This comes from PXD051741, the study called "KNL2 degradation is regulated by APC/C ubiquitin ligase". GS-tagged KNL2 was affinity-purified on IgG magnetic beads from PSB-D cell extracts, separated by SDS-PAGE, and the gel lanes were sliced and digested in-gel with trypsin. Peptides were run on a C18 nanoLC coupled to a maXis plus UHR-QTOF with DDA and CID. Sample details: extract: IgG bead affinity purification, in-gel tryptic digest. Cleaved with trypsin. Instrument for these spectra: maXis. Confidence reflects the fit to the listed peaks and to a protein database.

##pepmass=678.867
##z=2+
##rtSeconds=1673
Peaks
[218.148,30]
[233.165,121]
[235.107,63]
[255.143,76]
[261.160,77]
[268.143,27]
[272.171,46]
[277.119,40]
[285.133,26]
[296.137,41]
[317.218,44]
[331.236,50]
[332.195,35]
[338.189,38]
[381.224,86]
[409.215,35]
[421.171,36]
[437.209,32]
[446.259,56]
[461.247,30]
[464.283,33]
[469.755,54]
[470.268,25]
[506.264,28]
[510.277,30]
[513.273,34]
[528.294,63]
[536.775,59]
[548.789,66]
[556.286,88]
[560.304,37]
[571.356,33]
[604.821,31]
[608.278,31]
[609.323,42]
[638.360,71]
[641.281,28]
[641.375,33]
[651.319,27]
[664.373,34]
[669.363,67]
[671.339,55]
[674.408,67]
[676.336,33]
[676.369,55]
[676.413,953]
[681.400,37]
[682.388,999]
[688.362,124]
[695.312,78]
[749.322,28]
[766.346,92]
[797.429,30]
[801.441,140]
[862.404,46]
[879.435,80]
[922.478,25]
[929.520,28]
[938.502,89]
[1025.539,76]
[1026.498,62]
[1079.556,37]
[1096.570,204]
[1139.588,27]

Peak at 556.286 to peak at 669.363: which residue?
It works out to 113.077, which fits leucine or isoleucine (L/I) (residue mass 113.084).

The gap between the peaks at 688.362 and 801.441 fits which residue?
A residue mass of 113.084, that of leucine or isoleucine (L/I), matches the observed gap of 113.079.

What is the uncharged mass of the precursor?
1355.719 Da, found by subtracting 1.00728 from the m/z and multiplying the difference by 2.

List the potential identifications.
1. FIASHIQNDIAK (confidence 0.99)

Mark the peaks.
y2 218.148
a2 233.165
b2 261.160
y3 331.236
b3 332.195
int IASH 409.215
y4 446.259
y8-NH3++ 461.247
y8++ 469.755
y9++ 513.273
a5 528.294
y10++ 548.789
b5 556.286
y5 560.304
a6 641.375
b6 669.363
y6-NH3 671.339
y6 688.362
b7 797.429
y7 801.441
y8 938.502
y9 1025.539
b9 1026.498
y10-NH3 1079.556
y10 1096.570
b10 1139.588

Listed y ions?
y2, y3, y4, y5, y6, y7, y8, y9 and y10.

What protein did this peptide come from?
Vacuolar protein-sorting-associated protein 33 homolog (VPS33, Q94KJ7), residues 92 to 103; the same sequence is also encoded elsewhere (other genes: 2).